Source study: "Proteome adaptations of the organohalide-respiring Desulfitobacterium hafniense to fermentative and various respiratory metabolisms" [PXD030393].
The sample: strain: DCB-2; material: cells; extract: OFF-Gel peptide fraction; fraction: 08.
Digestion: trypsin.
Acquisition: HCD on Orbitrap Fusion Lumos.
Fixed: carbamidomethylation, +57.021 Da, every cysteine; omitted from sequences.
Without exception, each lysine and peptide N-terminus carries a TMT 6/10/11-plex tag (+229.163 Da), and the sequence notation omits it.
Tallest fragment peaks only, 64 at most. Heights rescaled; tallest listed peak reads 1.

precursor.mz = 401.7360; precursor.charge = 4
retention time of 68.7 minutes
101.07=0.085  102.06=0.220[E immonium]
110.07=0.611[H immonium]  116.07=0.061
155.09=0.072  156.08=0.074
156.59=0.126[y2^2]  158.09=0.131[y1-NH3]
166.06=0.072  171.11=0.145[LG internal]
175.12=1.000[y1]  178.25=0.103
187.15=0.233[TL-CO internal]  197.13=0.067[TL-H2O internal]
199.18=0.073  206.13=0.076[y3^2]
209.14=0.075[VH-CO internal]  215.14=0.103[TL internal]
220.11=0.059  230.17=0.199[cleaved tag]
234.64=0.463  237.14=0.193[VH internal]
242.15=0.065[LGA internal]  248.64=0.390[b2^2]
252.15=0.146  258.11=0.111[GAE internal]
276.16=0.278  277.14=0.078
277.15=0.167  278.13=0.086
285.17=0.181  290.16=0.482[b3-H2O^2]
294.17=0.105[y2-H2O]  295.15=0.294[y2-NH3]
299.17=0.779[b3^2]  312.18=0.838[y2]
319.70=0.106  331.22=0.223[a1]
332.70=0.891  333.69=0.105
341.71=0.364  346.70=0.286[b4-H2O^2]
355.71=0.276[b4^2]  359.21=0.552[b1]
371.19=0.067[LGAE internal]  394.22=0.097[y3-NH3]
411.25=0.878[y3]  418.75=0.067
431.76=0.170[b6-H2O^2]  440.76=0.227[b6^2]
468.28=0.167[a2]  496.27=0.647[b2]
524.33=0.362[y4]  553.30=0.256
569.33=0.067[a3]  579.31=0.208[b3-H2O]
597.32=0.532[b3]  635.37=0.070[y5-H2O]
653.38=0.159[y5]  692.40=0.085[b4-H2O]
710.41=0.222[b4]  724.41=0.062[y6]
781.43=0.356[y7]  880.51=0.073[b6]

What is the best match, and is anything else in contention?
EHTLLGAEIVHR
Certainty: secure

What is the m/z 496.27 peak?
At m/z 496.27 the ion is b2, which denotes the first 2 residues (EH), charge 1+.

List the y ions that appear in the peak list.
y1, y2, y3, y4, y5, y6 and y7.